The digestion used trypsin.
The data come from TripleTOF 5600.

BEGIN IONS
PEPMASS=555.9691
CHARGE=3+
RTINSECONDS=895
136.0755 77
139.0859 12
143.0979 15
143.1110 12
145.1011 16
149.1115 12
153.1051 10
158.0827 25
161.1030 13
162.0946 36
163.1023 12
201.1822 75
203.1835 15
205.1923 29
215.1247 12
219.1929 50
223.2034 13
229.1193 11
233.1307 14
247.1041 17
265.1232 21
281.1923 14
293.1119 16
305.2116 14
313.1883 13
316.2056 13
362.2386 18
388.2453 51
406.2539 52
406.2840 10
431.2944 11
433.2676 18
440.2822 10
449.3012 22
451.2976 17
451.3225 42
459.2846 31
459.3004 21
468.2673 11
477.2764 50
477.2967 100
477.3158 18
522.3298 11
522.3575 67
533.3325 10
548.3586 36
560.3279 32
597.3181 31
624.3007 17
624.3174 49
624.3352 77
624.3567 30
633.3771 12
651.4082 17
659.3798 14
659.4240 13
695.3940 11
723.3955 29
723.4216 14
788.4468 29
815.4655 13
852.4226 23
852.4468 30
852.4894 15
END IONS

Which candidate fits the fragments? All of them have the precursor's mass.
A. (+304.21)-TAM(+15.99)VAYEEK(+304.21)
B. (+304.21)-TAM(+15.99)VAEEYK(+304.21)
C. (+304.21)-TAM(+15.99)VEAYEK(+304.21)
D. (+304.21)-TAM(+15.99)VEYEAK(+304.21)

Candidate D: (+304.21)-TAM(+15.99)VEYEAK(+304.21).

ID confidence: high
Fragment ions: [(451.3225, "y1 +K(+304.21)"), (522.3575, "y2 +A"), (651.4082, "y3 +E"), (406.2539, "b1 +(+304.21)-T"), (477.2967, "b2 +A"), (624.3352, "b3 +M(+15.99)"), (723.3955, "b4 +V"), (852.4468, "b5 +E"), (633.3771, "y3-H2O"), (459.2846, "b2-H2O"), (560.3279, "b3-CH4SO"), (788.4468, "b5-CH4SO"), (449.3012, "a2"), (136.0755, "Y immonium"), (305.2116, "intact tag")]